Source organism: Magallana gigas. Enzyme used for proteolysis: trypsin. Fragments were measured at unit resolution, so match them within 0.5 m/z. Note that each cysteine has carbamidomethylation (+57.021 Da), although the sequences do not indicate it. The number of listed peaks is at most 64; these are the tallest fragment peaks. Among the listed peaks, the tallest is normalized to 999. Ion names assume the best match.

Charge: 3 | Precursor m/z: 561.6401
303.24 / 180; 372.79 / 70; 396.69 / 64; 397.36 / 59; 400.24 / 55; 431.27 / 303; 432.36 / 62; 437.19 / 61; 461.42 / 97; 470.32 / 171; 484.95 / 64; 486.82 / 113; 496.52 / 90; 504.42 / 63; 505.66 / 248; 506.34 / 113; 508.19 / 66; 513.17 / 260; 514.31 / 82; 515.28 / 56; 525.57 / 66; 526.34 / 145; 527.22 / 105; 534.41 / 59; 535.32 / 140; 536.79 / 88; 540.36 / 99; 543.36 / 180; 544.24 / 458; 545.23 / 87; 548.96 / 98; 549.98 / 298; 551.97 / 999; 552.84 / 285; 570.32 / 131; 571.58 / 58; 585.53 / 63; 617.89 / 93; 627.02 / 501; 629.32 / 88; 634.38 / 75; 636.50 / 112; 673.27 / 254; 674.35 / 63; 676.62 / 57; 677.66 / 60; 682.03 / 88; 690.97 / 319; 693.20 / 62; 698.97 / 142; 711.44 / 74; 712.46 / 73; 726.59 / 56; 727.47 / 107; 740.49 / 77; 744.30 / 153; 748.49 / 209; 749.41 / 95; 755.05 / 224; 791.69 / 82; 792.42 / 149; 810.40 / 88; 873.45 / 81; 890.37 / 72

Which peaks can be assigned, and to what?
y2 +QR (303.24), y3 +Q (431.27), y4 +L (544.24), y5 +E (673.27), y6 +A (744.30), y6^2 (372.79), y7 +E (873.45), y7^2 (437.19), y8^2 +V (486.82), b4 (400.24), b5 +L (513.17), b7 +PT (711.44), b8 +V (810.40), b9^2 +E (470.32), b10^2 +A (505.66), b11^2 +E (570.32), b12^2 +L (627.02), b13^2 +Q (690.97), b14^2 +Q (755.05), b8-H2O (792.42), b8-H2O^2 (396.69), b12-H2O^2 (617.89), y3 13C (432.36), b5 13C (514.31), y4 13C (545.23), y5 13C (674.35)

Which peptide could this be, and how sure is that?
KAEALPTVEAELQQR
Chance of being right: 99%

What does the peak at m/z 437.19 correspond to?
m/z 437.19 is assigned as y7^2, that is, the last 7 residues (EAELQQR), charge 2+.

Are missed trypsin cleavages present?
1: after K1.

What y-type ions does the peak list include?
y2, y3, y4, y5, y6, y7 and y8.

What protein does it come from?
SAM domain-containing protein (A0A8W8N424), residues 387 to 401; it is shared, with other genes numbering 3.